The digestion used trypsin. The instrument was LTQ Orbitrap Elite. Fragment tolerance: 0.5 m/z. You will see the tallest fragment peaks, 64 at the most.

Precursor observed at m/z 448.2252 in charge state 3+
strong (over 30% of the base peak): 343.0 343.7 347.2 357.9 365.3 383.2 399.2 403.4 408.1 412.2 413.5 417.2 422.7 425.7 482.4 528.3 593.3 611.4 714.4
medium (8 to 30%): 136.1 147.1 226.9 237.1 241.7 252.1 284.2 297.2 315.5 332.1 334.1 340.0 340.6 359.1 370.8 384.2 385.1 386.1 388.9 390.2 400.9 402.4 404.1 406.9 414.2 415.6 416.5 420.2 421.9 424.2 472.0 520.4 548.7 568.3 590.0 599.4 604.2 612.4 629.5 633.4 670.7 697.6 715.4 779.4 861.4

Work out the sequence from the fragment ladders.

The precursor appears at m/z 448.2252 with charge 3+; its neutral mass is 1341.654 Da.

y series, C-terminal end first, starting from the mass of water plus a proton (19.018):
y1 147.1: +128.1 = K/Q
y2 284.2: +137.1 = H
y3 383.2: +99.0 = V
y4 482.4: +99.2 = V
y5 611.4: +129.0 = E
y6 714.4: +103.0 = C
From: last y ion; to: whole peptide (MH+); difference: 628.3 = an unread stretch

Start at 1.007 (a proton) and follow the b series from the N-terminus:
b2 252.1: +251.1 = maybe H + N; order not shown
b4 528.3: +276.2 = maybe E + F, or E + M(+15.99), or L/I + Y; order not shown
b ion 861.4: +333.1 = maybe F + W, or M(+15.99) + W; order not shown

Given the precursor mass, the b ion at 528.3 and the y ion at 714.4 break bonds that are 101.0 apart: T

Reading, N- to C-terminus: <251.1><276.2>TCEVVH(K/Q) (unresolved stretches are given as masses).

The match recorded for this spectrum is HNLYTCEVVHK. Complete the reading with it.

Gap 251.1 -> HN (251.102)
Gap 276.2 -> LY (276.147)
Whole peptide: calculated 1341.650 Da, measured 1341.654.

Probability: 99%
Identified fragments: 528.3: b4, 365.3: b3 or y3-H2O, 611.4: y5, 714.4: y6, 482.4: y4, 357.9: y6²⁺, 408.1: y7²⁺, 347.2: b3-H2O, 383.2: y3, 136.1: imm Y, 715.4: y6 M+1, 612.4: y5 M+1, 284.2: y2, 147.1: y1, 315.5: b5²⁺, 241.7: y4²⁺, 861.4: b7, 252.1: b2, 384.2: y3 M+1